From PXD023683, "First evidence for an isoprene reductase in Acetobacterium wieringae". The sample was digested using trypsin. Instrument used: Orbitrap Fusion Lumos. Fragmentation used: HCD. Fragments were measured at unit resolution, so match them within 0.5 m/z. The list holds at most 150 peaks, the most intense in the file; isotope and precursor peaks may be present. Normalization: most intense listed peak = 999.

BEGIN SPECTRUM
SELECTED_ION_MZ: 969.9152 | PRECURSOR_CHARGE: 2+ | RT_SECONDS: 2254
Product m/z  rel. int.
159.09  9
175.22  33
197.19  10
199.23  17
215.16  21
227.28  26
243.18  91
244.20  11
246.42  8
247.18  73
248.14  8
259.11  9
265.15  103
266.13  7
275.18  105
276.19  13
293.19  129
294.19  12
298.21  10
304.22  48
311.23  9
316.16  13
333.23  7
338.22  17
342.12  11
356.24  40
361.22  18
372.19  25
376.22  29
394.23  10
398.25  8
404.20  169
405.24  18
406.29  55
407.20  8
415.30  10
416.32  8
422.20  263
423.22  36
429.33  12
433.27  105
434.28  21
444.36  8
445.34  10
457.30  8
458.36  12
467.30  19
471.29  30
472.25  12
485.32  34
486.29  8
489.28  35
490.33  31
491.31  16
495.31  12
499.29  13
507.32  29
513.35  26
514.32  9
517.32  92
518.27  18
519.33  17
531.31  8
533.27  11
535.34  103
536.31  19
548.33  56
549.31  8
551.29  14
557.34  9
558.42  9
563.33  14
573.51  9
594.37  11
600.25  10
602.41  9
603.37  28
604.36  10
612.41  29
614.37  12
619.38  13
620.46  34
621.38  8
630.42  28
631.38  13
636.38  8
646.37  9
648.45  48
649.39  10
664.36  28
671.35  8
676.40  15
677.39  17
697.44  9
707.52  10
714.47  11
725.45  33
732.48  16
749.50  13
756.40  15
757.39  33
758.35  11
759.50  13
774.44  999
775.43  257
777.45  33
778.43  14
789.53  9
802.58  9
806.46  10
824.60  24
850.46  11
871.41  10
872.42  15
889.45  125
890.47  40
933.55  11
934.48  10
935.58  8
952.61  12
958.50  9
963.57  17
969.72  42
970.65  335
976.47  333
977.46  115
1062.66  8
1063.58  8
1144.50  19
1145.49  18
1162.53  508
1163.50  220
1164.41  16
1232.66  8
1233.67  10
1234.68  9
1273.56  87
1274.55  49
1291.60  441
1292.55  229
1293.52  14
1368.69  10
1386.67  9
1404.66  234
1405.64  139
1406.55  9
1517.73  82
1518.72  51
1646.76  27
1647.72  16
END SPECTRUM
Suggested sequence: EYELLEWSDPEDEER
Probability correct: 99%
Alternative assignments: none
Mods: none | Elemental formula: C84H119N19O34 | Backbone bonds with an ion: 12 of 14
Assigned peaks:
175.22: y1
265.15: a2
275.18: b2-H2O
293.19: b2
304.22: y2
404.20: b3-H2O
405.24: b3-H2O 13C
422.20: b3
423.22: b3 13C
433.27: y3
434.28: y3 13C
507.32: a4
517.32: b4-H2O
518.27: b4-H2O 13C
535.34: b4
536.31: b4 13C
548.33: y4
549.31: y4 13C
620.46: a5
630.42: b5-H2O
631.38: b5-H2O 13C
648.45: b5
649.39: b5 13C
757.39: y6-NH3
758.35: y6-NH3 13C
774.44: y6
775.43: y6 13C
777.45: b6
778.43: b6 13C
889.45: y7
890.47: y7 13C
976.47: y8
977.46: y8 13C
1162.53: y9
1163.50: y9 13C
1273.56: y10-H2O
1291.60: y10
1292.55: y10 13C
1404.66: y11
1405.64: y11 13C
1517.73: y12
1518.72: y12 13C
1646.76: y13
1647.72: y13 13C